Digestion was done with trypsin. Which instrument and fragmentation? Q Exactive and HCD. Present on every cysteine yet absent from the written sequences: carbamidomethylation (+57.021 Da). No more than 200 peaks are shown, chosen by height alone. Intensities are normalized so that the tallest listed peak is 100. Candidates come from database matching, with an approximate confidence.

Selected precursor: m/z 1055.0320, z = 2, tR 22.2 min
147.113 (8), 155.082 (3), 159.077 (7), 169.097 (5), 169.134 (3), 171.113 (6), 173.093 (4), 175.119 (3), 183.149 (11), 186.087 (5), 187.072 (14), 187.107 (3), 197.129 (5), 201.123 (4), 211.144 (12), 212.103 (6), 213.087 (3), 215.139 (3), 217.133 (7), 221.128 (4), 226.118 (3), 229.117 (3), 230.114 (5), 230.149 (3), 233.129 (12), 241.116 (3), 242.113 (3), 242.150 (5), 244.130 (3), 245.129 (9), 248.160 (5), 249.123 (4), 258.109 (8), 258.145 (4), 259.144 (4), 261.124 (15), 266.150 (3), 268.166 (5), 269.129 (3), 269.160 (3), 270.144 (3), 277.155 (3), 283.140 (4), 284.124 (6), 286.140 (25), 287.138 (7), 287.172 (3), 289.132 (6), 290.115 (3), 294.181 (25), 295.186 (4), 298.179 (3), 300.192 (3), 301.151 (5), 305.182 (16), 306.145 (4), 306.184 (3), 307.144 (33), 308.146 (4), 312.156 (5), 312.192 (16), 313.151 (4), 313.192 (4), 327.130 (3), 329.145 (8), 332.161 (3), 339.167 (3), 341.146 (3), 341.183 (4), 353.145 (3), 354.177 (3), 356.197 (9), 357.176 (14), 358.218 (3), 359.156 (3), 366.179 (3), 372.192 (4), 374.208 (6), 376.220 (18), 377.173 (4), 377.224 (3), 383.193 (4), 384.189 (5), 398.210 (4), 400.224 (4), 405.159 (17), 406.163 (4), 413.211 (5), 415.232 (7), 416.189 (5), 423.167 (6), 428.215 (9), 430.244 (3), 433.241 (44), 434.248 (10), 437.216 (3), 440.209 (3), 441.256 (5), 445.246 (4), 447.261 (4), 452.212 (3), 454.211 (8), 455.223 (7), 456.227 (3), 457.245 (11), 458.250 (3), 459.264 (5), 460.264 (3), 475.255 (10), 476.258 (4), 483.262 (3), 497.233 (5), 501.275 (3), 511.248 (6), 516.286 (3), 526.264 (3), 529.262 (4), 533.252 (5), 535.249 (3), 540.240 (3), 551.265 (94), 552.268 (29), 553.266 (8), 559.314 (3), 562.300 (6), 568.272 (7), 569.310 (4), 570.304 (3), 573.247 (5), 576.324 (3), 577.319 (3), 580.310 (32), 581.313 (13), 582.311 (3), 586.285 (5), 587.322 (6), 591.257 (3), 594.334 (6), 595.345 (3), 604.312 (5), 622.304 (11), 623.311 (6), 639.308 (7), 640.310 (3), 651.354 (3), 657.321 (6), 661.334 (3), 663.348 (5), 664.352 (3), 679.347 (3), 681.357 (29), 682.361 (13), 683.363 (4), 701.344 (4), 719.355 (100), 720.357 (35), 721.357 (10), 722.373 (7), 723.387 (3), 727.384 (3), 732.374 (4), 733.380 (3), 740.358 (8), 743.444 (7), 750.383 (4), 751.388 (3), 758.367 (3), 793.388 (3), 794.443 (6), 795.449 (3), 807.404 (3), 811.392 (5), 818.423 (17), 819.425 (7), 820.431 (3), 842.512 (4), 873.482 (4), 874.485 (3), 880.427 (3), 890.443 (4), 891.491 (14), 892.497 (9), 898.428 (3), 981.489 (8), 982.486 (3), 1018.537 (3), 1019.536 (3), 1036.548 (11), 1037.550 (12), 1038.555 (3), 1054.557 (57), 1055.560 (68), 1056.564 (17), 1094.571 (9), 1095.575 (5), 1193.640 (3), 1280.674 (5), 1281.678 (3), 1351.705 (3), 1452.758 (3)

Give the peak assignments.
y1 147.113; y2 307.144; y3 454.211; y4 551.265; y5 622.304; y6 719.355; y7 818.423; y8 981.489; y9 1094.571; y10 1193.640; y11 1280.674; y12 1351.705; y13 1452.758; b2 187.072; b3 286.140; b4 357.176; b5 428.215; b6 529.262; b7 586.285; b8 657.321; b9 758.367; y2-18 289.132; y2-17 290.115; y4-18 533.252; b4-18 339.167; b6-18 511.248; b7-18 568.272; b8-18 639.308; b9-18 740.358; b10-18 811.392; b11-18 898.428; a2 159.077; a3 258.145; internal AT-18 155.082; internal PA 169.097; internal VP-28 169.134; internal AV 171.113; internal AT 173.093; internal SV 187.107; internal VP 197.129; internal ATG-18 212.103; internal PF-28 217.133; internal AAT-18 226.118; internal ATG 230.114; internal AVA 242.150; internal AAT 244.130; internal PF 245.129; internal PAP 266.150; internal VPA 268.166; internal IY 277.155; internal SVI 300.192; internal AATG 301.151; internal PFC 405.159; internal PAPFC 573.247; y2 isotope 308.146; internal PFC isotope 406.163; y4 isotope 552.268; y5 isotope 623.311; b8-18 isotope 640.310; y6 isotope 720.357; y6 2nd isotope 721.357; y7 isotope 819.425; y7 2nd isotope 820.431; y8 isotope 982.486; y9 isotope 1095.575; y11 isotope 1281.678

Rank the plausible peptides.
1. DAVAATGATASVIYVPAPFCK: 90%

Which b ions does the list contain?
b2, b3, b4, b5, b6, b7, b8 and b9.